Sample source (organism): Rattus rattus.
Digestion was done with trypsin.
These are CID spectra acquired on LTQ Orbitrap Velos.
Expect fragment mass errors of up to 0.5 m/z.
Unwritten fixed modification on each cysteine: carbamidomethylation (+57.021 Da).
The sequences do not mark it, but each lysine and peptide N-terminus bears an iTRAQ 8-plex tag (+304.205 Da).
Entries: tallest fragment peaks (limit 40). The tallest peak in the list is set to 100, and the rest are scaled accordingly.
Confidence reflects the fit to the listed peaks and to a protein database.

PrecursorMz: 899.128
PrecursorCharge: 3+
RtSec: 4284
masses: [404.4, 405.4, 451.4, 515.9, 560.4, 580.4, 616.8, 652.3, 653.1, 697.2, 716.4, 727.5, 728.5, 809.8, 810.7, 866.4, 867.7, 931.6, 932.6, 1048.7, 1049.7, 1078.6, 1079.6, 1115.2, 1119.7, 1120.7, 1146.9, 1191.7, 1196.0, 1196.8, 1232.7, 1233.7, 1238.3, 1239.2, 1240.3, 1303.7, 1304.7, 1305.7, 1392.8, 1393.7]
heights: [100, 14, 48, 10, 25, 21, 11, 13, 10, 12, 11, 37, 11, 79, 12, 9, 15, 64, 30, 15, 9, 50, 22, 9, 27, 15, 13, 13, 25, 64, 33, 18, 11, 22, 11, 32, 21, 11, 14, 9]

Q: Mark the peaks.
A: 451.4 -> y1 +K; 580.4 -> y2 +E; 727.5 -> y3 +F; 931.6 -> y5 +GM[Oxidation]; 1078.6 -> y6 +M[Oxidation]; 1191.7 -> y7 +L; 1305.7 -> y8 +N; 1392.8 -> y9 +S; 697.2 -> y9 2+; 1146.9 -> y18 2+; 404.4 -> b1 +V; 1048.7 -> b7; 1119.7 -> b8 +A; 1232.7 -> b9 +L; 616.8 -> b9 2+; 1303.7 -> b10 +A; 652.3 -> b10 2+; 809.8 -> b13 2+ +SNL; 560.4 -> a3; 405.4 -> b1 isotope; 728.5 -> y3 isotope; 932.6 -> y5 isotope; 1049.7 -> b7 isotope; 1079.6 -> y6 isotope; 1120.7 -> b8 isotope; 1233.7 -> b9 isotope; 1304.7 -> b10 isotope; 1393.7 -> y9 isotope

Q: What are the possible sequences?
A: VPSTETEALASNLM[Oxidation]GM[Oxidation]FEK
Assignment confidence: almost certain

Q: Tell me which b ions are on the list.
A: b1, b7, b8, b9, b10 and b13.

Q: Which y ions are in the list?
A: y1, y2, y3, y5, y6, y7, y8, y9 and y18.

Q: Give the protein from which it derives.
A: Rab GDP dissociation inhibitor alpha (Gdi1, P50398, Rattus norvegicus), residues 119 to 137.